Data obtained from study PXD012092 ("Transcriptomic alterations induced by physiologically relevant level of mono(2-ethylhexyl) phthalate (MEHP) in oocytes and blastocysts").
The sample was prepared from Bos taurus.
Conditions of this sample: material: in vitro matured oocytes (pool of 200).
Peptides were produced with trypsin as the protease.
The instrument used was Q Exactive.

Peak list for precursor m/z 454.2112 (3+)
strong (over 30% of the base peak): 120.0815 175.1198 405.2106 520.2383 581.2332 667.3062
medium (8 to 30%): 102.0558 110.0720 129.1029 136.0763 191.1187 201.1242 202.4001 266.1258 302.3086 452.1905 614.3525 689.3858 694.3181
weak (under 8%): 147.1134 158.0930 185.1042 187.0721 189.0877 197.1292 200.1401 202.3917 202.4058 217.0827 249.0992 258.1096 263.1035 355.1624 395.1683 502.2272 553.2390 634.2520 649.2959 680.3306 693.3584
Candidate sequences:
1) HQEGEIFDTER, probability 0.99
Modified residues: none | Molecular formula: C57H85N17O22 | Backbone bonds with an ion: 8 of 10 | Neutral mass: 1359.612 Da | Order taken from the database: H1-Q2, T9-E10
Interpreted peaks: imm(E) 102.0558; imm(H) 110.0720; imm(F) 120.0815; y1-17 158.0930; y1 175.1198; internal EG 187.0721; internal DT-28 189.0877; internal DT 217.0827; b2-17 249.0992; internal QE 258.1096; internal FD 263.1035; b2 266.1258; b3 395.1683; y3 405.2106; b4 452.1905; y4-18 502.2272; y4 520.2383; a5 553.2390; b5 581.2332; y5-18 649.2959; y5 667.3062; b6 694.3181